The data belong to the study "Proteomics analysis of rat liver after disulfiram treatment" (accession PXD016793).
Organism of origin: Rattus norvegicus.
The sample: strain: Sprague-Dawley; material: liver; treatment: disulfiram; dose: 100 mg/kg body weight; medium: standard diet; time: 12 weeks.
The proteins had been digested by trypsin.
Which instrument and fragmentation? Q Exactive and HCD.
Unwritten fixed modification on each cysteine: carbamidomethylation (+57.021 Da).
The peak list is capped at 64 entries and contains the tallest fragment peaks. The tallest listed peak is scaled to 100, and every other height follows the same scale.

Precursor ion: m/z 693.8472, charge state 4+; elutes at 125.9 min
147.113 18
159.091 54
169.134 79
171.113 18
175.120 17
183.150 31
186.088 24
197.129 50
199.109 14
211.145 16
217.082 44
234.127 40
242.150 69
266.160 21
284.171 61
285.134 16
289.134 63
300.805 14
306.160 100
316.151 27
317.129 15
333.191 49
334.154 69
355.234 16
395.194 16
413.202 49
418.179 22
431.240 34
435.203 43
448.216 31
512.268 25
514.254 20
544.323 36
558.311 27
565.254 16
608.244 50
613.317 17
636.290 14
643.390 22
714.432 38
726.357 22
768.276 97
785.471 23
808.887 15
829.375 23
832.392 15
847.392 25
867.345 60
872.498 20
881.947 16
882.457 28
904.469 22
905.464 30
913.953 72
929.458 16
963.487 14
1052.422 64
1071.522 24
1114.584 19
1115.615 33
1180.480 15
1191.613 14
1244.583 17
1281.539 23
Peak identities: y1 +K 147.113, y2 +H 284.171, y3 +F 431.240, y4 +L 544.323, y5 +V 643.390, y6 +A 714.432, y7 +A 785.471, y8 +S 872.498, y11 +TM(ox)A 1191.613, y15²⁺ 808.887, y17²⁺ +PL 913.953, y18²⁺ +V 963.487, y20²⁺ +SE 1071.522, b2 +WF 334.154, b3 +T 435.203, b7 847.392, y2-H2O 266.160, b5-H2O 613.317, a2 306.160, internal AAV 242.150, internal VSE 316.151, internal AAVL 355.234, internal PVSE 413.202, internal PVSEV 512.268, internal PLCGH 565.254, internal PLCGHA 636.290, imm(W) 159.091
Peptide call: WFTPVSEVPLCGHATM(ox)ASAAVLFHK
Match confidence: 99%
Runners-up: none
PTMs: oxidation on M16 | Formula: C127H190N32O34S2 | Mass error: +1.2 ppm | Residues the ladder does not order: W1-F2, P4-V5, S6-E7, P9-L10, C11-A14, T15-A17